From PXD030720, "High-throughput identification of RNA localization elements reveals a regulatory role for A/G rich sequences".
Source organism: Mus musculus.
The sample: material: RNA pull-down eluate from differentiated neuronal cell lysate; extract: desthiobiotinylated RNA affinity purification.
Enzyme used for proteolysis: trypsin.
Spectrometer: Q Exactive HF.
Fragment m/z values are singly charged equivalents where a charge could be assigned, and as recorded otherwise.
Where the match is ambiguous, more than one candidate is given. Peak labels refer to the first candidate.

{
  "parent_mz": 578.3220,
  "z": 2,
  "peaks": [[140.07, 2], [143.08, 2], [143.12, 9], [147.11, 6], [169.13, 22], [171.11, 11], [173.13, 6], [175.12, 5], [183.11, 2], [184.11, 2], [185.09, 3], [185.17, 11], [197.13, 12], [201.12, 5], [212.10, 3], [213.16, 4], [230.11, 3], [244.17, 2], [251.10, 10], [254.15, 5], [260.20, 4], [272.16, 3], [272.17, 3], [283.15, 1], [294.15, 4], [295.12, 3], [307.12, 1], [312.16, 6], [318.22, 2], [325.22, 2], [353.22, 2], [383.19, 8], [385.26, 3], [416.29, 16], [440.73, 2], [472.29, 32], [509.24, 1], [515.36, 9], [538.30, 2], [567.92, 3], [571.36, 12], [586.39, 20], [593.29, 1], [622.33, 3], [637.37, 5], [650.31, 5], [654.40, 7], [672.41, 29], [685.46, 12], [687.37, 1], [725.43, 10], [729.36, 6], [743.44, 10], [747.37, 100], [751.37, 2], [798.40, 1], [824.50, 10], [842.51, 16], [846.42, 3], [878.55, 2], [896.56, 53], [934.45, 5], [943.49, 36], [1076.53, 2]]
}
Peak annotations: {"y1 +R": 175.12, "y5": 593.29, "y6 +G": 650.31, "y7 +P": 747.37, "y9 +PV": 943.49, "b2 +VI": 213.16, "y7-H2O": 729.36, "a2": 185.17}
Top candidate: VIPVPGTTSER - 99%
Elemental formula: C50H86N14O17
Bond coverage: 5 of 10
Protein match: Mitochondrial inner membrane m-AAA protease component AFG3L1 (Afg3l1, Q920A7)
Observed mass: 1154.629 Da
Order not fixed by the main ion series: V1-I2, P3-V4, T7-E10